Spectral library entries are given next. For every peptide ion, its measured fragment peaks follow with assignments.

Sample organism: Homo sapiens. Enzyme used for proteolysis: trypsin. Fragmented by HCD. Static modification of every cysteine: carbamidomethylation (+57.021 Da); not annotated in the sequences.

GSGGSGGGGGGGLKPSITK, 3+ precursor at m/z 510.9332
101.071	53	?
102.055	100	?
110.071	290	?
115.051	39	?
115.087	46	?
116.071	121	y2-NH3++
117.066	180	a2
120.081	241	?
127.050	95	b2-H2O
129.066	58	?
129.102	999	y1-H2O
130.086	254	y1-NH3
136.075	549	?
136.085	42	?
139.050	80	?
143.082	43	?
145.060	220	b2
147.076	63	?
147.113	352	y1
155.081	40	?
156.077	66	?
157.061	36	?
157.133	105	?
159.076	64	?
161.092	48	?
171.076	41	?
173.092	128	?
180.102	38	?
184.072	208	b3-H2O
185.128	39	?
189.087	49	?
199.181	153	?
201.123	47	?
202.082	80	b3
203.103	37	?
230.149	45	y2-H2O
233.164	48	?
234.145	61	?
240.098	55	?
240.134	49	?
241.092	60	b4-H2O
248.160	162	y2
251.150	60	?
258.144	63	?
259.103	84	b4
261.157	48	?
283.144	147	?
328.124	54	b5-H2O
355.135	48	?
396.226	37	?
397.174	38	?
412.159	44	?
418.897	123	?
424.900	36	?
437.906	77	?
456.912	96	?
479.288	113	y10++
486.261	65	?
488.252	89	?
498.921	39	?
504.932	69	prec-H2O+++
506.235	78	?
507.798	81	y11++
514.235	35	?
514.738	42	?
536.310	145	y12++
544.265	54	?
545.329	273	y5
561.284	42	?
564.822	264	y13++
577.342	42	?
579.236	43	?
581.288	62	?
584.324	59	y14-H2O++
592.792	38	?
593.335	373	y14++
601.338	46	?
602.342	77	?
603.284	41	?
617.975	51	?
626.288	44	?
627.344	36	?
627.835	77	y15-H2O++
636.849	161	y15++
637.829	55	?
643.297	109	?
651.809	374	?
665.353	100	y16++
673.422	57	y6
681.819	43	?
684.859	51	y17-H2O++
693.865	137	y17++
702.295	41	?
791.407	37	?
793.323	117	?
794.315	104	?
820.374	41	?
848.357	42	?
900.543	35	y9
905.377	81	?
Match probability: 99%

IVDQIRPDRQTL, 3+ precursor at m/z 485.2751
120.081	13	?
129.103	15	?
185.165	310	a2
213.159	55	b2
215.139	13	y2-H2O
233.150	13	y2
244.093	31	DQ internal
343.162	12	VDQ internal
443.247	10	y7++
490.766	11	?
499.791	31	y8++
507.276	15	?
513.276	23	DQIR internal
517.309	47	y4
554.811	20	y9-H2O++
555.306	37	y9-NH3++
563.819	223	y9++
564.790	97	?
599.320	21	?
612.335	25	?
612.824	35	y10-NH3++
614.326	54	y5-H2O
621.333	999	y10++
621.412	14	?
661.857	10	b11++
662.364	15	b11++ isotope
670.868	674	y11++
725.357	24	?
729.389	49	y6
824.418	16	?
868.456	14	y7-NH3
981.539	12	y8-NH3
Match probability: 99%

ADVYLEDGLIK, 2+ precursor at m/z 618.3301
101.071	84	?
102.055	414	immonium E
104.053	174	?
105.614	54	?
110.072	94	?
120.081	672	?
129.102	852	y1-H2O
130.086	402	y1-NH3
133.043	249	?
136.076	698	immonium Y
141.066	173	?
147.113	528	y1
155.081	170	?
159.076	149	a2
178.064	61	?
181.060	201	?
186.123	64	?
187.071	350	b2
187.107	113	?
199.071	212	?
203.102	130	?
213.087	94	?
215.139	61	?
217.081	117	?
227.066	259	?
231.097	168	?
235.144	316	?
240.134	144	?
241.082	67	?
245.077	122	?
249.160	114	?
258.144	338	a3
259.091	51	?
260.196	172	y2
263.139	150	?
274.155	67	?
276.154	135	?
282.108	82	?
286.139	690	b3
302.149	110	?
310.101	77	?
328.114	132	?
348.188	52	?
373.163	84	?
373.280	55	y3
397.171	55	?
399.222	79	DGLI internal
403.198	62	?
415.181	152	LEDG internal
416.214	71	?
421.207	104	a4
423.222	112	?
429.706	91	?
430.301	310	y4
439.145	116	?
449.202	59	b4
472.250	61	?
486.249	154	?
500.272	74	?
506.255	118	?
510.234	95	?
528.264	119	?
543.277	149	?
545.330	190	y5
563.285	82	?
563.785	124	?
578.242	56	?
586.284	86	?
622.820	55	?
623.323	87	?
624.309	185	?
624.806	280	?
636.819	77	?
637.320	148	?
656.358	69	y6-H2O
662.323	62	?
663.333	102	a6
674.372	567	y6
680.321	135	?
688.830	120	?
689.329	336	?
691.332	95	b6
744.341	53	?
744.844	244	?
753.850	195	?
787.455	981	y7
804.375	159	?
804.865	53	?
950.518	999	y8
971.487	126	?
972.484	160	?
973.473	111	?
1049.587	126	y9
1074.491	59	?
1084.490	51	?
1101.485	59	?
1102.494	122	?
1230.533	52	?
1231.542	108	?
1248.583	51	?
Match probability: 99%

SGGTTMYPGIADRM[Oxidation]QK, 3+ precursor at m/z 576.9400
102.055	30	?
104.053	50	immonium M
110.072	48	?
113.071	51	?
117.066	191	a2
120.081	29	?
129.066	26	?
129.102	201	y1-H2O
130.086	78	y1-NH3
131.081	70	GT-CO internal
136.076	340	immonium Y
145.061	371	b2
147.113	81	y1
155.082	54	PG internal
157.061	46	?
157.097	86	?
159.076	81	GT internal
170.092	30	?
184.071	40	b3-H2O
185.092	63	TT-H2O internal
198.087	44	GGT-H2O internal
201.123	29	?
202.082	196	b3
203.102	44	TT internal
205.101	120	TM-CO internal
214.118	40	?
215.139	77	?
216.097	38	GGT internal
224.103	30	?
233.095	166	TM internal
237.123	173	?
239.094	40	?
242.113	77	?
244.165	45	?
257.124	84	?
258.109	30	?
265.118	141	?
267.115	115	MY-CO internal
268.166	32	PGI internal
275.135	40	a4
285.120	86	b4-H2O
289.657	39	y4++
295.111	35	MY internal
299.062	30	?
299.137	27	?
303.129	79	b4
313.121	246	?
316.131	41	?
351.131	40	?
355.070	165	?
368.156	84	?
373.153	28	?
386.167	68	b5-H2O
403.233	25	?
454.228	45	PGIAD internal
467.742	48	y8++
484.269	262	y9-CH4SO++
489.234	33	?
497.908	78	?
498.233	51	?
499.196	38	?
501.585	36	?
507.264	65	y9-H2O++
507.758	68	y9-NH3++
516.268	999	y9++
516.908	57	?
522.917	130	?
535.920	36	?
541.925	38	?
543.594	32	?
559.271	27	?
564.930	68	?
565.802	120	y10-CH4SO++
570.940	28	prec-H2O+++
571.282	41	?
588.794	33	y10-H2O++
597.800	477	y10++
629.332	27	y5-CH4SO
631.318	47	y11-CH4SO++
663.320	247	y11++
681.845	58	y12-CH4SO++
693.330	62	y5
698.990	27	?
700.375	60	y6-CH4SO
713.844	258	y12++
746.361	44	y6-H2O
747.339	30	y6-NH3
764.369	190	y6
783.870	34	y14-H2O++
792.882	57	y14++
812.373	27	?
867.480	30	?
870.469	35	?
903.427	33	?
934.476	100	y8
967.532	194	y9-CH4SO
995.535	32	?
1031.529	393	y9
1130.581	30	?
1194.587	38	y10
Match probability: 99%

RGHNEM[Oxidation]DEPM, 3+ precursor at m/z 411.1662
102.055	212	immonium E
104.053	101	immonium M
110.071	209	immonium H
112.051	428	?
115.087	74	?
129.102	497	?
130.050	43	?
130.086	146	?
136.062	480	?
143.118	49	?
144.065	69	?
147.113	217	?
150.058	43	y1
157.097	72	?
162.101	56	?
166.053	42	?
171.113	62	?
173.128	69	?
181.097	76	?
183.015	70	?
185.092	49	?
185.165	44	?
199.107	133	?
210.025	93	?
218.150	88	?
226.119	70	?
227.103	72	?
233.120	148	b4++
245.077	57	?
247.111	541	y2
254.133	48	?
263.107	58	?
267.109	70	?
283.643	104	?
289.128	47	b5-NH3++
290.117	64	?
292.462	61	?
297.640	311	b5++
299.134	67	?
301.187	86	?
301.797	43	?
304.636	116	?
307.797	71	?
312.049	43	?
323.193	43	a3
327.078	70	?
330.059	94	?
339.160	45	?
340.143	111	?
347.671	78	?
348.069	65	?
348.669	87	?
351.189	285	b3
354.198	61	?
365.186	101	?
368.158	45	?
369.124	74	?
371.157	246	b6++
372.225	112	?
374.102	55	EM[Oxidation]D-H2O internal
387.668	77	?
388.161	99	?
389.834	55	prec-CH4SO+++
392.112	46	EM[Oxidation]D internal
392.838	64	?
396.672	427	?
401.698	42	?
419.665	134	b7-H2O++
420.159	113	b7-NH3++
420.673	197	?
428.671	999	b7++
436.223	239	?
439.189	43	?
443.200	45	?
443.260	383	?
447.194	67	?
452.188	74	?
461.190	140	?
465.232	184	b4
466.225	46	?
470.925	46	?
474.246	98	?
475.885	74	?
479.190	169	?
484.183	127	b8-H2O++
493.191	285	b8++
507.259	595	?
509.908	41	?
524.056	43	?
536.211	77	?
554.219	190	?
594.272	142	b5
597.259	70	?
606.322	55	?
607.245	79	?
608.264	57	?
611.283	49	?
625.257	500	?
792.333	56	b7-CH4SO
856.331	60	b7
Match probability: 99%